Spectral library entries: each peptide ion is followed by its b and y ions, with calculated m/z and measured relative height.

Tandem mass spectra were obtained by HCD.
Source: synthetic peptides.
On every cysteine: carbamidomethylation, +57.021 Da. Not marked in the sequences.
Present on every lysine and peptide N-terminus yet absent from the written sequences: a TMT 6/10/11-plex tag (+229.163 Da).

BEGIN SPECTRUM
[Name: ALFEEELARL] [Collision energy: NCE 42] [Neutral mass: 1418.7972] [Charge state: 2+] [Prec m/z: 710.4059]
       m/e  INTENSITY Annotation
    132.10          3         y1
    288.20         12         y2
    301.21        100         b1
    359.24         33         y3
    414.29         60         b2
    472.32         33         y4
    561.36         44         b3
    601.37         22         y5
    644.86          7       b9²⁺
    690.40         53         b4
    730.41         21         y6
    819.45         52         b5
    859.45          8         y7
    948.49         63         b6
   1006.52         27         y8
   1061.57         10         b7
   1119.60         15         y9
   1132.61          9         b8
END SPECTRUM

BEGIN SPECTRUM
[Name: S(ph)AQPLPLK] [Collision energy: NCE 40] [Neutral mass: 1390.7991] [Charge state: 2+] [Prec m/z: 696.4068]
       m/e  INTENSITY Annotation
    376.28         43         y1
    397.17         12         b1
    468.21          2         b2
    489.36          6         y2
    586.41        100         y3
    596.26         13         b3
    699.50          6         y4
    796.55         32         y5
    806.40          2         b5
    995.65          2         y7
END SPECTRUM

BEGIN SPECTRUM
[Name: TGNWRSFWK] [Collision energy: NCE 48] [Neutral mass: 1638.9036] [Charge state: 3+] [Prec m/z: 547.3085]
       m/e  INTENSITY Annotation
    331.22         23         b1
    376.28        100         y1
    388.24         31         b2
    422.73         13       b5²⁺
    466.25          3       b6²⁺
    476.78          2       y5²⁺
    502.28         87         b3
    539.79          4       b7²⁺
    562.36         53         y2
    569.82          3       y6²⁺
    632.82          2       b8²⁺
    655.35          3       y8²⁺
    688.36         17         b4
    709.42         16         y3
    796.46         20         y4
END SPECTRUM

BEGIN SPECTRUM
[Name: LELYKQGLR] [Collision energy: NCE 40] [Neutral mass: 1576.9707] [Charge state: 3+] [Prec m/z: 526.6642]
       m/e  INTENSITY Annotation
    175.12        100         y1
    288.20          5         y2
    343.25         32         b1
    345.22         13         y3
    415.77          5       y5²⁺
    472.30         69         b2
    473.28         21         y4
    497.31         10       y6²⁺
    553.35         59       b5²⁺
    553.85         55       y7²⁺
    585.38         54         b3
    617.38         29       b6²⁺
    618.37         34       y8²⁺
    645.89         55       b7²⁺
    702.44         33       b8²⁺
    748.44         20         b4
    830.54          6         y5
    993.60          9         y6
   1106.69          7         y7
   1235.73          7         y8
END SPECTRUM

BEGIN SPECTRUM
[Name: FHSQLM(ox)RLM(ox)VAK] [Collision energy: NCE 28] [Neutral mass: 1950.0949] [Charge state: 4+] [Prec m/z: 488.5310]
       m/e  INTENSITY Annotation
    257.65         83       b2²⁺
    301.17         48       b3²⁺
    365.20         65       b4²⁺
    376.28         48         y1
    377.24         30         b1
    382.54          9       b7³⁺
    408.25          9       y8³⁺
    421.74         17       b5²⁺
    447.31         57         y2
    450.93          4       y9³⁺
    469.25         39       b9³⁺
    479.94         26      y10³⁺
    481.80         17       y6²⁺
    502.27          9      b10³⁺
    514.30        100         b2
    525.95          4      b11³⁺
    546.38         22         y3
    555.32         39       y7²⁺
    601.33         13         b3
    611.86         83       y8²⁺
    675.89         26       y9²⁺
    703.37          4       b9²⁺
    719.41         13      y10²⁺
    729.39          9         b4
END SPECTRUM

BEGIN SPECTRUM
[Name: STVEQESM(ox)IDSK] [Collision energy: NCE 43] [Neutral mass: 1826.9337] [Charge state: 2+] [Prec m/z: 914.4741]
       m/e  INTENSITY Annotation
    317.20         77         b1
    376.28         34         y1
    418.25        100         b2
    463.31         82         y2
    517.32         53         b3
    578.33         17         y3
    646.36         67         b4
    691.42          7         y4
    774.42         34         b5
    903.46         22         b6
    990.49         11         b7
END SPECTRUM

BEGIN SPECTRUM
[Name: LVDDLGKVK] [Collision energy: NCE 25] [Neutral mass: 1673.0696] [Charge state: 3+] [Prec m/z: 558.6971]
       m/e  INTENSITY Annotation
    343.25          1         b1
    501.86         11       y5²⁺
    557.35          2         b3
    559.37        100       y6²⁺
    616.88          1       y7²⁺
    649.91          1       b8²⁺
    666.42          3       y8²⁺
    672.38          5         b4
END SPECTRUM

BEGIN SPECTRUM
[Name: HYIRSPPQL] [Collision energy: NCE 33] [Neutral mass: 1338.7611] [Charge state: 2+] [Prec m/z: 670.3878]
       m/e  INTENSITY Annotation
    132.10          6         y1
    357.21         35         y3
    367.23         81         b1
    400.24         23       b4²⁺
    443.76          9       b5²⁺
    454.27        100         y4
    487.28         29       y8²⁺
    492.28          9       b6²⁺
    530.29         32         b2
    541.30         29         y5
    643.38         21         b3
    697.40         59         y6
    799.48         23         b4
    810.48         25         y7
    886.51         25         b5
    973.55         70         y8
END SPECTRUM